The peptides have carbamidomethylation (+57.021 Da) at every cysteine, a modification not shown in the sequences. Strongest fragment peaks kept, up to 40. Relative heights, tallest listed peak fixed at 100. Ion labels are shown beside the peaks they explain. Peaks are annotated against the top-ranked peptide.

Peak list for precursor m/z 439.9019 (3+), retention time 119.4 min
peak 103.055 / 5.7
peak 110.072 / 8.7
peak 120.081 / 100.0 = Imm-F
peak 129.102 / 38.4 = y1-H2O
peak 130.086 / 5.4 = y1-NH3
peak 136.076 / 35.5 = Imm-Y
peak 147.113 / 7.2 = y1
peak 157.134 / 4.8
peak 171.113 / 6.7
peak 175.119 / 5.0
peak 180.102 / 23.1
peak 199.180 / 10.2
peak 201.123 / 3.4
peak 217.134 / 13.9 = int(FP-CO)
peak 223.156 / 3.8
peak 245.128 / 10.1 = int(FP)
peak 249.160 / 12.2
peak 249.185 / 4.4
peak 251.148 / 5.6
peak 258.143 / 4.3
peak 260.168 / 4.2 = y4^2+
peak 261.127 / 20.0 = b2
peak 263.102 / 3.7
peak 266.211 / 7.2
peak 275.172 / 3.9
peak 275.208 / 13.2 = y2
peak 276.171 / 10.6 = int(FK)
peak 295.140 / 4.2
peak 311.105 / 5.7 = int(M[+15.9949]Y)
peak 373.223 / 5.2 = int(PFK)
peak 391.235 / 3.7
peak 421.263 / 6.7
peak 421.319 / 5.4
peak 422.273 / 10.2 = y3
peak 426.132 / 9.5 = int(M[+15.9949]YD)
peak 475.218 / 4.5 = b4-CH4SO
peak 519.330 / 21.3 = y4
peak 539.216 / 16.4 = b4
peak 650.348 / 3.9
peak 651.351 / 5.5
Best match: IM[+15.9949]YDIFPFKK (99%)
Mods: oxidation on M2
Calculated monoisotopic mass: 1316.6839 Da
Precursor error: -0.0 ppm
Explained intensity: 70%
Bonds covered: 6 of 9
Taxon: Homo sapiens
Observed mass: 1316.684 Da
Residues whose order the peaks leave open: I1-M2, Y3-D4, I5-F6

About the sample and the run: Species: Homo sapiens. Sample details: strain: HUVEC (primary human umbilical vein endothelial cells); material: endothelial cells; treatment: interleukin 1-beta; extract: nuclear protein fraction; method: label-free DDA, Q Exactive. The protein sample was treated with trypsin for digestion. Frag. method: HCD.